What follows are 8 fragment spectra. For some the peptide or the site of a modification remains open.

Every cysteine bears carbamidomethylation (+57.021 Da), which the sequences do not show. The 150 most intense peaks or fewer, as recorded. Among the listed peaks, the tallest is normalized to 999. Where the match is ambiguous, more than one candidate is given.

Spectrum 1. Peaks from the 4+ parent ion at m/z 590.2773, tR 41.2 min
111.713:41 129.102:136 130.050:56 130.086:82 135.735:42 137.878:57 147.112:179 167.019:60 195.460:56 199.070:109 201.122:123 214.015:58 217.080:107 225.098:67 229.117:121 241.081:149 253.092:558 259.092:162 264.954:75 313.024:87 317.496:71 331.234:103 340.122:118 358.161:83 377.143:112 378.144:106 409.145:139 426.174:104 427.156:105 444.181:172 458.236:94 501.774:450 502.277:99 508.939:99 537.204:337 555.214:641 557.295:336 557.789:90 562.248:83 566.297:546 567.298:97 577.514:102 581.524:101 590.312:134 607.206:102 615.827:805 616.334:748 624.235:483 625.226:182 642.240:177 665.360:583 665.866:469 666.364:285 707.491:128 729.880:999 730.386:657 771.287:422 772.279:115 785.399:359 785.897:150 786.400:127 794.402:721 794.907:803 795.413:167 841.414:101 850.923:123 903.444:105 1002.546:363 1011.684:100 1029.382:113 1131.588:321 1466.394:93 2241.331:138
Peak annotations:
* 147.112 = y1 +K
* 331.234 = y3 +AL
* 1002.546 = y9
* 501.774 = y9^2
* 1131.588 = y10 +E
* 566.297 = y10^2
* 615.827 = y11^2 +V
* 665.360 = y12^2 +V
* 729.880 = y13^2 +E
* 794.402 = y14^2 +E
* 253.092 = b2 +DH
* 340.122 = b3 +S
* 427.156 = b4 +S
* 555.214 = b5 +Q
* 642.240 = b6 +S
* 771.287 = b7 +E
* 1029.382 = b9 +EE
* 129.102 = y1-H2O
* 130.086 = y1-NH3
* 557.295 = y10-H2O^2
* 557.789 = y10-NH3^2
* 785.399 = y14-H2O^2
* 409.145 = b4-H2O
* 537.204 = b5-H2O
* 624.235 = b6-H2O
* 625.226 = b6-NH3
* 377.143 = b7-H2O^2
* 225.098 = a2
* 199.070 = internal SE-H2O
* 201.122 = internal EV-CO
* 217.080 = internal SE
* 229.117 = internal EV
* 241.081 = internal EE-H2O
* 259.092 = internal EE
* 358.161 = internal EEV
* 502.277 = y9^2 M+1
* 616.334 = y11^2 M+1
* 665.866 = y12^2 M+1
* 666.364 = y12^2 M+2
* 730.386 = y13^2 M+1
* 785.897 = y14-H2O^2 M+1
* 786.400 = y14-H2O^2 M+2
* 794.907 = y14^2 M+1
* 795.413 = y14^2 M+2
Proposed peptides:
- DHSSQSEEEVVEGEKEVEALK 0.99
Measured neutral mass: 2357.080 Da
Order taken from the database: D1-H2, G13-E18, A19-L20

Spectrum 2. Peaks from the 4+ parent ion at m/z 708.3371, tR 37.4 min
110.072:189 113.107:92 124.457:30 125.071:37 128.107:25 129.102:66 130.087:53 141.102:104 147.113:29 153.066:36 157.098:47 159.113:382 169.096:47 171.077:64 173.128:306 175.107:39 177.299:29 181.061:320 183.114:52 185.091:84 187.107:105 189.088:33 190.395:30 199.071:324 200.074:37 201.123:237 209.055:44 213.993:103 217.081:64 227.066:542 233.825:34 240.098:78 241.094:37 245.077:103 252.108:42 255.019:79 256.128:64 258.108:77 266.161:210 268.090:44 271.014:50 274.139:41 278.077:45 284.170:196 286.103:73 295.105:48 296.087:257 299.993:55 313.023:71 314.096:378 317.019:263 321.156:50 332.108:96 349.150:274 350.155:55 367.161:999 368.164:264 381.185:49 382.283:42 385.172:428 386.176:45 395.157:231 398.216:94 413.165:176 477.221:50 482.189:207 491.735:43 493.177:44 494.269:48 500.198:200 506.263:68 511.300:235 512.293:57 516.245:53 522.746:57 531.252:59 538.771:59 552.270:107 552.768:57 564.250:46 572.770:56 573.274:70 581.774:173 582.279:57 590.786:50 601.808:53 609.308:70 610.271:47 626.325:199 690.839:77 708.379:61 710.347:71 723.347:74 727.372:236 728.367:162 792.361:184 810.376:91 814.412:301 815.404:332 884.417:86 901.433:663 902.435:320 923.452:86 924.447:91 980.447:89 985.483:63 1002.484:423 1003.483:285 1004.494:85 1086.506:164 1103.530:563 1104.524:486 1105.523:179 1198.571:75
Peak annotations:
* 147.113 = y1 +K
* 284.170 = y2 +H
* 398.216 = y3 +N
* 511.300 = y4 +L
* 626.325 = y5 +D
* 727.372 = y6 +T
* 814.412 = y7 +S
* 901.433 = y8 +S
* 1002.484 = y9 +T
* 1103.530 = y10 +T
* 552.270 = y10^2
* 601.808 = y11^2 +V
* 245.077 = b2 +ED
* 332.108 = b3 +S
* 129.102 = y1-H2O
* 130.087 = y1-NH3
* 266.161 = y2-H2O
* 381.185 = y3-NH3
* 494.269 = y4-NH3
* 710.347 = y6-NH3
* 884.417 = y8-NH3
* 1086.506 = y10-NH3
* 227.066 = b2-H2O
* 314.096 = b3-H2O
* 413.165 = b4-H2O
* 500.198 = b5-H2O
* 217.081 = a2
* 256.128 = internal SVS-H2O
* 274.139 = internal SVS
* 110.072 = Imm-H
* 552.768 = y10^2 M+1
* 902.435 = y8 M+1
* 1003.483 = y9 M+1
* 1004.494 = y9 M+2
* 1104.524 = y10 M+1
* 1105.523 = y10 M+2
Proposed peptides:
- EDSVSLN(+0.98)GNHSVLSSTVTTSSTDLNHK 0.85
- EDSVSLNGN(+0.98)HSVLSSTVTTSSTDLNHK 0.15
Too few site-determining ions to place the modification firmly.
Measured neutral mass: 2829.319 Da
Order taken from the database: E1-D2, V4-T16

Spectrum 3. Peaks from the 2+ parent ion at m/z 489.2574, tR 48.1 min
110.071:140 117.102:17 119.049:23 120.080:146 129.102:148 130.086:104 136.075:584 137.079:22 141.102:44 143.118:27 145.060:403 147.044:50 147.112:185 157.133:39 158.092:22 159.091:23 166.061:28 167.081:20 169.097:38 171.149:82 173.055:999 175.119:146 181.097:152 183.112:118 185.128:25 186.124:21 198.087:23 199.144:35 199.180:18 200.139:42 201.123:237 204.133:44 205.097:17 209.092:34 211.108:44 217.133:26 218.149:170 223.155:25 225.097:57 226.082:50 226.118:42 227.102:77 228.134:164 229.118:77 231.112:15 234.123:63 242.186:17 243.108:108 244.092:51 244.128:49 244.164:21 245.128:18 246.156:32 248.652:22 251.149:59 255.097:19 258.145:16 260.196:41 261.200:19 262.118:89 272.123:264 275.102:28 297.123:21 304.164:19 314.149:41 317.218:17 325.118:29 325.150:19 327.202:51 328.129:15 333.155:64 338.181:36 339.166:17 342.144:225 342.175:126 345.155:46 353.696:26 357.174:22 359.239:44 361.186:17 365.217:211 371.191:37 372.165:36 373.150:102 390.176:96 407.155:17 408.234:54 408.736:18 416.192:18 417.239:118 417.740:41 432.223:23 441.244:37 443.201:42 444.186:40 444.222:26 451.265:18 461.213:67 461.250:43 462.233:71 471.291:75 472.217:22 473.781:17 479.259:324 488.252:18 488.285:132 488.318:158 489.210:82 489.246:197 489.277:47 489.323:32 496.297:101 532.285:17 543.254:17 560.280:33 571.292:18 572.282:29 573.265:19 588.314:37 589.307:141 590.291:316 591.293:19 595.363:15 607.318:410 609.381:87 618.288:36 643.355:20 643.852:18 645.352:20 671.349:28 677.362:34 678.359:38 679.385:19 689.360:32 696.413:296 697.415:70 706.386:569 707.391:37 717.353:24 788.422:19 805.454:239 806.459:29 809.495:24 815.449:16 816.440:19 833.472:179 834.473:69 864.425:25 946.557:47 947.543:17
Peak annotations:
* 147.112 = y1 +K
* 218.149 = y2 +A
* 365.217 = y3 +F
* 479.259 = y4 +N
* 607.318 = y5 +Q
* 304.164 = y5^2
* 706.386 = y6 +V
* 353.696 = y6^2
* 805.454 = y7 +V
* 173.055 = b1 +(+43.01)-E
* 272.123 = b2 +V
* 371.191 = b3 +V
* 129.102 = y1-H2O
* 130.086 = y1-NH3
* 200.139 = y2-H2O
* 201.123 = y2-NH3
* 461.250 = y4-H2O
* 462.233 = y4-NH3
* 590.291 = y5-NH3
* 689.360 = y6-NH3
* 788.422 = y7-NH3
* 145.060 = a1
* 244.128 = a2
* 171.149 = internal VV-CO
* 199.144 = internal VV
* 228.134 = internal VQ
* 234.123 = internal NF-CO
* 243.108 = internal QN
* 262.118 = internal NF
* 327.202 = internal VVQ
* 333.155 = internal NFA
* 342.175 = internal VQN
* 390.176 = internal QNF
* 441.244 = internal VVQN
* 461.213 = internal QNFA
* 489.246 = internal VQNF
* 120.080 = Imm-F
* 591.293 = y5-NH3 M+1
* 707.391 = y6 M+1
* 806.459 = y7 M+1
Proposed peptides:
- (+43.01)-EVVQNFAK 0.99
Measured neutral mass: 976.500 Da
Order taken from the database: none

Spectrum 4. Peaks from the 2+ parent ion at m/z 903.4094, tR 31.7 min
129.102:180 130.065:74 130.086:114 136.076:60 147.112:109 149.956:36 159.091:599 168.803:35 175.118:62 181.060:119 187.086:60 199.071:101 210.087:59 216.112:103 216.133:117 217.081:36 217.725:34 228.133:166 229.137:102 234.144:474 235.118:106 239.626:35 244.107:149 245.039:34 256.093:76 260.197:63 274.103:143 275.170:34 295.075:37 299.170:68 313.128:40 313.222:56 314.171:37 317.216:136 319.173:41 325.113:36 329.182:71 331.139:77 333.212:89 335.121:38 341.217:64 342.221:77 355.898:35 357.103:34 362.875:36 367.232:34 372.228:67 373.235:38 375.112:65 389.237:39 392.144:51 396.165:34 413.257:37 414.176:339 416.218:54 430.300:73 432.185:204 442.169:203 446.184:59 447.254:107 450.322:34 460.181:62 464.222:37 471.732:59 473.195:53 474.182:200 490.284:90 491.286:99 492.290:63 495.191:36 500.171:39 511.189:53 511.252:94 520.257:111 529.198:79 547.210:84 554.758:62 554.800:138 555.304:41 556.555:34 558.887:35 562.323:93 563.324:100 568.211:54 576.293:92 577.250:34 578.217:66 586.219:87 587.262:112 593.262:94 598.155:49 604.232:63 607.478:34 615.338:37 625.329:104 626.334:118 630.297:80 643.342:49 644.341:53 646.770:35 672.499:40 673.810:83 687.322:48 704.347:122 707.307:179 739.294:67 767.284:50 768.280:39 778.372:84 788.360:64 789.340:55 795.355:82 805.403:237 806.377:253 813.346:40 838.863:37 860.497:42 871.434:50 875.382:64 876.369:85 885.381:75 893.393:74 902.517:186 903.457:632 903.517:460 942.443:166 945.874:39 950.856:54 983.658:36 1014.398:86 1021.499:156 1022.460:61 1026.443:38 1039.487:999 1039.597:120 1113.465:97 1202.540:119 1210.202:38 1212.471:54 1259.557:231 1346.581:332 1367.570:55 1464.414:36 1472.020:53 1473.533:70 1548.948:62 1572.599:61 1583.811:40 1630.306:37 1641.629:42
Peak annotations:
* 147.112 = y1 +K
* 234.144 = y2 +S
* 333.212 = y3 +V
* 447.254 = y4 +N
* 576.293 = y5 +E
* 704.347 = y6 +Q
* 805.403 = y7 +T
* 942.443 = y8 +H
* 471.732 = y8^2
* 520.257 = y9^2 +P
* 630.297 = y11^2 +GY
* 673.810 = y12^2 +S
* 795.355 = y14^2 +GW
* 217.081 = b2 +ES
* 274.103 = b3 +G
* 460.181 = b4 +W
* 547.210 = b5 +S
* 604.232 = b6 +G
* 767.284 = b7 +Y
* 129.102 = y1-H2O
* 130.086 = y1-NH3
* 216.133 = y2-H2O
* 687.322 = y6-NH3
* 788.360 = y7-NH3
* 1021.499 = y9-H2O
* 511.252 = y9-H2O^2
* 199.071 = b2-H2O
* 256.093 = b3-H2O
* 442.169 = b4-H2O
* 529.198 = b5-H2O
* 586.219 = b6-H2O
* 432.185 = a4
* 739.294 = a7
* 313.128 = internal SGW-H2O
* 331.139 = internal SGW
* 464.222 = internal PHTQ
* 473.195 = internal TQEN
* 593.262 = internal PHTQE
* 707.307 = internal PHTQEN
* 136.076 = Imm-Y
* 159.091 = Imm-W
* 768.280 = b7 M+1
Proposed peptides:
- ESGWSGYPHTQENVSK 0.99
Measured neutral mass: 1804.804 Da
Order taken from the database: E1-S2

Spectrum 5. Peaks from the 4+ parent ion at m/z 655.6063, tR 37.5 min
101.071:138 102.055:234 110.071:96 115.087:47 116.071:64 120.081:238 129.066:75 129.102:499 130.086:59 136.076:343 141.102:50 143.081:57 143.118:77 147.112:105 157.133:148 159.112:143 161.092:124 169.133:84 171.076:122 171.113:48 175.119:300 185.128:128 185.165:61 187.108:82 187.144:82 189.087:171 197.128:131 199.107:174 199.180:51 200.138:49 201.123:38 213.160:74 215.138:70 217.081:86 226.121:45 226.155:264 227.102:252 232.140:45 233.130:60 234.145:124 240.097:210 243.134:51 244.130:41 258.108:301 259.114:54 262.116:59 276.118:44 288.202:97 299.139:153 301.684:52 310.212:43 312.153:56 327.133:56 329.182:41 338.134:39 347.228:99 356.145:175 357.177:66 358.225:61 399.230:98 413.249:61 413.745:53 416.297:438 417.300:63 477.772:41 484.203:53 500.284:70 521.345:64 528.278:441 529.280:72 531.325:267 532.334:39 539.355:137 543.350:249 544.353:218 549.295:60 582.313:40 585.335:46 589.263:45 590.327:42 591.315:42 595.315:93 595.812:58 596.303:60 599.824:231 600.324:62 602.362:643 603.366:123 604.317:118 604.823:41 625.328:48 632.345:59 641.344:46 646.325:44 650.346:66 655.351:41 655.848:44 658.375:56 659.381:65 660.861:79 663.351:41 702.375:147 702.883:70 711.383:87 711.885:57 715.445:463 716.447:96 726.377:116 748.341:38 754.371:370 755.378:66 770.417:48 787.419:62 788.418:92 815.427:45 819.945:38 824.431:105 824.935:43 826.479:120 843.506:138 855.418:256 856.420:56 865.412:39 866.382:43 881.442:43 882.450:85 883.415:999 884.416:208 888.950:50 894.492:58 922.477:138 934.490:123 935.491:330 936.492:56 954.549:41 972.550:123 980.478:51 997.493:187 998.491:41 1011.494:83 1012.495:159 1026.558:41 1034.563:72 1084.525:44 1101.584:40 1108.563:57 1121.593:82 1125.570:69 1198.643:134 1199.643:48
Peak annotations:
* 175.119 = y1 +R
* 288.202 = y2 +L
* 416.297 = y3 +K
* 531.325 = y4 +D
* 602.362 = y5 +A
* 301.684 = y5^2
* 715.445 = y6 +L
* 358.225 = y6^2
* 843.506 = y7 +Q
* 972.550 = y8 +E
* 1101.584 = y9 +E
* 1198.643 = y10 +P
* 599.824 = y10^2
* 650.346 = y11^2 +T
* 399.230 = b3 +RLE
* 528.278 = b4 +E
* 625.328 = b5 +P
* 754.371 = b6 +E
* 883.415 = b7 +E
* 1108.563 = b9 +PK
* 604.317 = b10^2 +V
* 660.861 = b11^2 +L
* 711.383 = b12^2 +T
* 824.431 = b14^2 +PE
* 888.950 = b15^2 +E
* 200.138 = y3-NH3^2
* 585.335 = y5-NH3
* 826.479 = y7-NH3
* 413.249 = y7-H2O^2
* 413.745 = y7-NH3^2
* 477.772 = y8-H2O^2
* 591.315 = y10-NH3^2
* 641.344 = y11-H2O^2
* 865.412 = b7-H2O
* 866.382 = b7-NH3
* 595.315 = b10-H2O^2
* 702.375 = b12-H2O^2
* 815.427 = b14-H2O^2
* 500.284 = a4
* 726.377 = a6
* 855.418 = a7
* 157.133 = internal LA-CO
* 171.113 = internal TP-CO
* 185.128 = internal LA
* 185.165 = internal VL-CO
* 187.144 = internal LT-CO
* 197.128 = internal LT-H2O
* 199.107 = internal TP
* 213.160 = internal VL
* 215.138 = internal LT
* 226.155 = internal PK
* 227.102 = internal EP
* 240.097 = internal EQ-H2O
* 243.134 = internal LE
* 244.130 = internal DK
* 258.108 = internal EQ
* 338.134 = internal EEP-H2O
* 356.145 = internal EEP
* 484.203 = internal PEEQ
* 539.355 = internal PKVLT
* 101.071 = Imm-Q
* 102.055 = Imm-E
* 259.114 = internal EQ M+1
* 417.300 = y3 M+1
* 529.280 = b4 M+1
* 595.812 = b10-H2O^2 M+1
* 600.324 = y10^2 M+1
* 603.366 = y5 M+1
* 604.823 = b10^2 M+1
* 702.883 = b12-H2O^2 M+1
* 711.885 = b12^2 M+1
* 716.447 = y6 M+1
* 755.378 = b6 M+1
* 824.935 = b14^2 M+1
* 856.420 = a7 M+1
* 884.416 = b7 M+1
* 1199.643 = y10 M+1
Proposed peptides:
- RLEEPEEPKVLTPEEQLADKLR 0.99
Measured neutral mass: 2618.396 Da
Order taken from the database: R1-E3, P8-K9

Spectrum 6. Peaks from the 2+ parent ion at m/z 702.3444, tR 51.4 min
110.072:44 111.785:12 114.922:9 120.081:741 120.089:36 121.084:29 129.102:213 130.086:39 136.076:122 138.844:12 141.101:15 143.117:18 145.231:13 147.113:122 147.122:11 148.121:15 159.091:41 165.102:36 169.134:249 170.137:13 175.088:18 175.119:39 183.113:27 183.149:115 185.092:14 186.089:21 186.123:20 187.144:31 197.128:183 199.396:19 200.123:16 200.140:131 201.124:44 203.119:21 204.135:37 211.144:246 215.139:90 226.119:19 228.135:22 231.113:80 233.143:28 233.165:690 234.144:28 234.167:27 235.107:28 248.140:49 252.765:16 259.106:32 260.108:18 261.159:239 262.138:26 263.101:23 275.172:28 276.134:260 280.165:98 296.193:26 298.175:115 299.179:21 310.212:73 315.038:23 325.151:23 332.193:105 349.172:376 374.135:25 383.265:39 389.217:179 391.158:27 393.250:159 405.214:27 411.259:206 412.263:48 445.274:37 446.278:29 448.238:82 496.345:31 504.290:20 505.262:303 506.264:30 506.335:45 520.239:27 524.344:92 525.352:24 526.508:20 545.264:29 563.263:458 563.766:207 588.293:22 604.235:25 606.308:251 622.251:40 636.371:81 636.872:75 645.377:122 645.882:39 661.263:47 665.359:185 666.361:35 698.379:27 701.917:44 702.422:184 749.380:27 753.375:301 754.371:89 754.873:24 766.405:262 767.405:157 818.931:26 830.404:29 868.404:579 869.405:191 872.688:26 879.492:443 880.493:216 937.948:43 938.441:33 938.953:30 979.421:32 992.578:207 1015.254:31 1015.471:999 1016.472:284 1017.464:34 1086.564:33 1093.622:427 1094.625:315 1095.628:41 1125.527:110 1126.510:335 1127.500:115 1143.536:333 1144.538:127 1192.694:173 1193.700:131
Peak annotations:
* 147.113 = y1 +K
* 262.138 = y2 +N(+0.98)
* 349.172 = y3 +S
* 448.238 = y4 +V
* 505.262 = y5 +G
* 606.308 = y6 +T
* 753.375 = y7 +F
* 868.404 = y8 +D
* 1015.471 = y9 +F
* 1143.536 = y10 +Q
* 261.159 = b2 +LF
* 389.217 = b3 +Q
* 129.102 = y1-H2O
* 130.086 = y1-NH3
* 588.293 = y6-H2O
* 1126.510 = y10-NH3
* 563.263 = y10-H2O^2
* 1125.527 = b10-NH3
* 233.165 = a2
* 235.107 = internal FD-CO
* 248.140 = internal FQ-CO
* 263.101 = internal FD
* 276.134 = internal FQ
* 391.158 = internal QFD
* 405.214 = internal FTGV
* 120.081 = Imm-F
* 121.084 = Imm-F M+1
* 234.167 = a2 M+1
* 506.264 = y5 M+1
* 563.766 = y10-H2O^2 M+1
* 754.371 = y7 M+1
* 869.405 = y8 M+1
* 1016.472 = y9 M+1
* 1144.538 = y10 M+1
Proposed peptides:
- LFQFDFTGVSN(+0.98)K 0.99
Measured neutral mass: 1402.674 Da
Order taken from the database: L1-F2

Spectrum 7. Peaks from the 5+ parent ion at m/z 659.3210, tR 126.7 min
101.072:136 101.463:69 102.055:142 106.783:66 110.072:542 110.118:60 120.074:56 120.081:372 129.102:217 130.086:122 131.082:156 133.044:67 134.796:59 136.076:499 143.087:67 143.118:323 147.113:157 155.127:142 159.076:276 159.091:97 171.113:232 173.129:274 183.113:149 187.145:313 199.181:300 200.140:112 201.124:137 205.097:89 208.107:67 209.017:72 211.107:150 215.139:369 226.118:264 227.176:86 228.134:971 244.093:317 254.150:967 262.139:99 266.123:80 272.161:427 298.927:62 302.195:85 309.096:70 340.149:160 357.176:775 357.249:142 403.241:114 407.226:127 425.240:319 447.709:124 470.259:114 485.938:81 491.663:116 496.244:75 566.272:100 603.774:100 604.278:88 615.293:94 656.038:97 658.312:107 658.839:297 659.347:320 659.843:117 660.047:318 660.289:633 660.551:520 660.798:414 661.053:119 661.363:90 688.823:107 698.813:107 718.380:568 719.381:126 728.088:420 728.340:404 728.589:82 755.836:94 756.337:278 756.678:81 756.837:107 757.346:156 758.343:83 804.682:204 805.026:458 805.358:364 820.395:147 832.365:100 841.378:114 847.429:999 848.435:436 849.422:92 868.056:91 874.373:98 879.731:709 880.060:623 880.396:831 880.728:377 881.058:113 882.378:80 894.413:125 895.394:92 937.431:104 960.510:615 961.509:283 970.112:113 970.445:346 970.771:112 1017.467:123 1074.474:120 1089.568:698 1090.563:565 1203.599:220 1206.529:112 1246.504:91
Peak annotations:
* 147.113 = y1 +K
* 262.139 = y2 +D
* 496.244 = y4 +SF
* 894.413 = y7 +HFN
* 447.709 = y7^2
* 756.337 = y12^2
* 841.378 = y14^2 +GL
* 1206.529 = y20^2
* 804.682 = y20^3
* 879.731 = y22^3 +PQ
* 970.112 = y25^3 +TGL
* 159.076 = b2 +AS
* 272.161 = b3 +L
* 129.102 = y1-H2O
* 130.086 = y1-NH3
* 254.150 = b3-H2O
* 131.082 = a2
* 101.072 = Imm-Q
* 110.072 = Imm-H
* 120.081 = Imm-F
* 136.076 = Imm-Y
* 756.837 = y12^2 M+1
* 880.060 = y22^3 M+1
* 880.396 = y22^3 M+2
* 880.728 = y22^3 M+3
* 970.445 = y25^3 M+1
Proposed peptides:
- ASLLTGLPQHQNGMYGLHQ(+0.98)DVHHFNSFDK 0.50
- ASLLTGLPQHQN(+0.98)GMYGLHQDVHHFNSFDK 0.25
- ASLLTGLPQHQNGMYGLHQDVHHFN(+0.98)SFDK 0.10
Too few site-determining ions to place the modification firmly.
Measured neutral mass: 3291.569 Da

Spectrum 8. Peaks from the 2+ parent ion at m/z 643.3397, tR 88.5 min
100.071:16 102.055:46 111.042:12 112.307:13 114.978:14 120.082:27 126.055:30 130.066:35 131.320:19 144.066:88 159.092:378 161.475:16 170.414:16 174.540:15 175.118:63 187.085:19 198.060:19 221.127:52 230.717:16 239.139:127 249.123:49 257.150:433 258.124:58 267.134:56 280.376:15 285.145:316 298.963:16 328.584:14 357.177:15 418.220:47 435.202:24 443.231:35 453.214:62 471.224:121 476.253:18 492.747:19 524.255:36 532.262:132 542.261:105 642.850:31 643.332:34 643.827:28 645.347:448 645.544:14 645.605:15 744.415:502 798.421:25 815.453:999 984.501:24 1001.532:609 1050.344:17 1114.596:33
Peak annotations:
* 175.118 = y1 +R
* 418.220 = y3 +GW
* 532.262 = y4 +N
* 645.347 = y5 +L
* 744.415 = y6 +V
* 815.453 = y7 +A
* 1001.532 = y8 +W
* 285.145 = b2 +(+42.01)-EL
* 471.224 = b3 +W
* 542.261 = b4 +A
* 798.421 = y7-NH3
* 984.501 = y8-NH3
* 267.134 = b2-H2O
* 453.214 = b3-H2O
* 524.255 = b4-H2O
* 144.066 = a1
* 257.150 = a2
* 443.231 = a3
* 258.124 = internal WA
* 102.055 = Imm-E
* 159.092 = Imm-W
Proposed peptides:
- (+42.01)-ELWAVLNGWR 0.99
Measured neutral mass: 1284.665 Da
Order taken from the database: E1-L2, G8-W9

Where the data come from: The sample originates from Homo sapiens. Digestion was done with trypsin. Fragmented using HCD.